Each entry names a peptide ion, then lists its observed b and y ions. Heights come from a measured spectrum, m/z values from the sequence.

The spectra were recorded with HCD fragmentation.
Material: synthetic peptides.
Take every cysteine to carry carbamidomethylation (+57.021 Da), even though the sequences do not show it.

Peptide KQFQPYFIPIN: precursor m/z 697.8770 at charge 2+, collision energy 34
133.061 2100 (y1) / 246.145 1600 (y2)
257.161 300 (b2) / 315.174 200 (b5^2)
343.198 10000 (y3) / 396.706 300 (b6^2)
404.229 300 (b3) / 456.282 500 (y4)
470.240 600 (b7^2) / 526.782 100 (b8^2)
532.288 1300 (b4) / 575.308 200 (b9^2)
629.341 400 (b5) / 792.404 1000 (b6)
939.472 2400 (b7) / 1052.556 3601 (b8)
1262.693 100 (b10) / 1266.652 100 (y10)

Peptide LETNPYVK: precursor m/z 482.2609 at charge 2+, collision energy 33
147.113 2200 (y1) / 243.134 4399 (b2)
246.181 2000 (y2) / 344.182 300 (b3)
361.198 500 (y6^2) / 409.245 800 (y3)
506.297 10000 (y4) / 620.340 1600 (y5)
721.388 9199 (y6) / 850.430 4500 (y7)

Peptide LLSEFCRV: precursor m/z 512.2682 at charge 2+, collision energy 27
227.175 2000 (b2) / 274.187 100 (y2)
314.207 200 (b3) / 399.184 100 (y6^2)
434.218 300 (y3) / 455.726 200 (y7^2)
581.286 1300 (y4) / 710.329 900 (y5)
797.361 10000 (y6) / 910.445 1100 (y7)

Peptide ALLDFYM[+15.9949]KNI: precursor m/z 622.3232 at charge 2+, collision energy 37
132.102 700 (y1) / 185.128 10000 (b2)
246.145 900 (y2) / 298.213 800 (b3)
374.240 3301 (y3) / 413.239 900 (b4)
521.275 1200 (y4) / 560.308 400 (b5)
684.339 800 (y5) / 723.371 400 (b6)
831.407 700 (y6) / 946.434 800 (y7)
1059.518 300 (y8)

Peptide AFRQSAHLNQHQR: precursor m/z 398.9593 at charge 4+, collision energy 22
175.119 1000 (y1) / 220.622 2300 (y3^2)
284.651 100 (y4^2) / 295.656 500 (b5^2)
303.178 5400 (y2) / 311.499 3601 (y7^3)
331.174 600 (b6^2) / 335.178 600 (y8^3)
341.673 1100 (y5^2) / 364.188 400 (y9^3)
375.214 200 (b3) / 398.215 6699 (y6^2)
399.704 10000 (b7^2) / 430.887 1801 (b11^3)
440.236 2100 (y3) / 456.246 700 (b8^2)
458.908 3101 (y11^3) / 466.744 9800 (y7^2)
473.573 800 (b12^3) / 502.263 2000 (y8^2)
503.272 500 (b4) / 507.931 6602 (y12^3)
513.267 2500 (b9^2) / 545.779 800 (y9^2)
568.295 600 (y4) / 577.297 3301 (b10^2)
590.305 1500 (b5) / 661.342 2400 (b6)
682.338 1000 (y5) / 795.422 400 (y6)

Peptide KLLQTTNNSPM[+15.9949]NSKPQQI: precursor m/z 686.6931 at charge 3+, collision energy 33
132.102 1700 (y1) / 242.186 1300 (b2)
260.160 2400 (y2) / 355.270 2400 (b3)
388.219 300 (y3) / 457.259 1400 (b8^2)
483.329 1801 (b4) / 485.272 7300 (y4)
500.775 2100 (b9^2) / 529.769 10000 (y9^2)
584.377 1100 (b5) / 613.367 1801 (y5)
685.424 1400 (b6) / 700.399 2000 (y6)
799.467 3000 (b7) / 814.442 3501 (y7)
913.510 3401 (b8) / 961.477 1600 (y8)
965.489 900 (y17^2) / 1000.542 3601 (b9)
1058.530 4299 (y9)

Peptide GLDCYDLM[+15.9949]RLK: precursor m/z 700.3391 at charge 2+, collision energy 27
147.113 1428 (y1) / 171.113 2856 (b2)
286.140 1428 (b3) / 416.298 1428 (y3)
557.773 10000 (y8^2) / 563.333 1428 (y4)
615.286 10000 (y9^2) / 676.417 4285 (y5)
724.261 1428 (b6) / 791.444 2856 (y6)
954.508 2856 (y7) / 1229.565 1428 (y9)

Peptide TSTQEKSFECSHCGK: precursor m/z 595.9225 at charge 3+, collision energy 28
189.087 2800 (b2) / 204.134 400 (y2)
294.632 200 (y5^2) / 364.165 1000 (y3)
374.647 900 (y6^2) / 439.168 300 (y7^2)
501.224 600 (y4) / 512.702 300 (y8^2)
519.741 200 (b9^2) / 547.236 400 (b5)
556.218 800 (y9^2) / 588.256 1200 (y5)
620.266 1200 (y10^2) / 675.331 300 (b6)
684.787 2800 (y11^2) / 711.801 400 (b12^2)
748.286 1500 (y6) / 748.816 2500 (y12^2)
762.363 500 (b7) / 791.817 400 (b13^2)
799.340 10000 (y13^2) / 820.327 300 (b14^2)
842.856 3101 (y14^2) / 877.329 600 (y7)
1024.397 200 (y8) / 1038.474 400 (b9)
1111.430 700 (y9)

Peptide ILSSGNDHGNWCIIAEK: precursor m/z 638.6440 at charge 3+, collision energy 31
147.113 800 (y1) / 227.175 2000 (b2)
276.155 700 (y2) / 314.207 200 (b3)
347.193 1801 (y3) / 460.277 800 (y4)
573.361 200 (y5) / 614.301 600 (y10^2)
671.286 200 (b12^2) / 728.836 200 (y12^2)
733.391 300 (y6) / 757.346 900 (y13^2)
800.862 1400 (y14^2) / 844.378 10000 (y15^2)
900.920 2300 (y16^2) / 919.471 200 (y7)
1033.514 200 (y8) / 1090.535 900 (y9)
1227.594 300 (y10) / 1341.564 600 (b12)

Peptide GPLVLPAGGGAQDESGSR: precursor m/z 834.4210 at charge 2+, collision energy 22
155.081 100 (b2) / 268.166 600 (b3)
367.234 1600 (b4) / 480.318 6099 (b5)
535.247 200 (y5) / 577.371 200 (b6)
594.766 1500 (y13^2) / 648.408 500 (b7)
651.308 1600 (y14^2) / 700.842 400 (y15^2)
705.429 200 (b8) / 762.451 200 (b9)
778.333 100 (y7) / 805.910 100 (y17^2)
906.391 200 (y9) / 963.413 400 (y10)
1020.434 700 (y11) / 1091.471 300 (y12)
1188.524 10000 (y13) / 1301.608 1700 (y14)
1400.676 200 (y15)